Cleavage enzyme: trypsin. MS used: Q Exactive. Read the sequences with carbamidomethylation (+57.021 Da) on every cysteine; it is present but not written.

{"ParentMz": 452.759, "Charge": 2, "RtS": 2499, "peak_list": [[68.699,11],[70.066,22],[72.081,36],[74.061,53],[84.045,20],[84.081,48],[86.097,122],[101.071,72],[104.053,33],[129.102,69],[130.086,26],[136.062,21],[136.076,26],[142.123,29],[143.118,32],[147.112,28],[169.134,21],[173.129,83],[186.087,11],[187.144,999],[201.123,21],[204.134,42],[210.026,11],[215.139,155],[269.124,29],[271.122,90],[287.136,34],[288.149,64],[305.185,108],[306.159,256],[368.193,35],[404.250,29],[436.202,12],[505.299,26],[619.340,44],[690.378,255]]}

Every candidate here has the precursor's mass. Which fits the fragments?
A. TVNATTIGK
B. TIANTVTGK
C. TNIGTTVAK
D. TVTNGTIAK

The peptide is TIANTVTGK (B). Tally of matched b and y ions: 3 for A, 8 for B, 1 for C and 2 for D.

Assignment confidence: 99%
Fragment annotation:
147.11 y1
204.13 y2
305.19 y3
404.25 y4
505.30 y5
619.34 y6
690.38 y7
215.14 b2
129.10 y1-H2O
130.09 y1-NH3
74.06 a1
187.14 a2
173.13 int(TV-CO)
186.09 int(AN)
201.12 int(TV)
269.12 int(ANT-H2O)
287.14 int(ANT)
72.08 V immonium
84.08 K-NH3 immonium
86.10 L/I immonium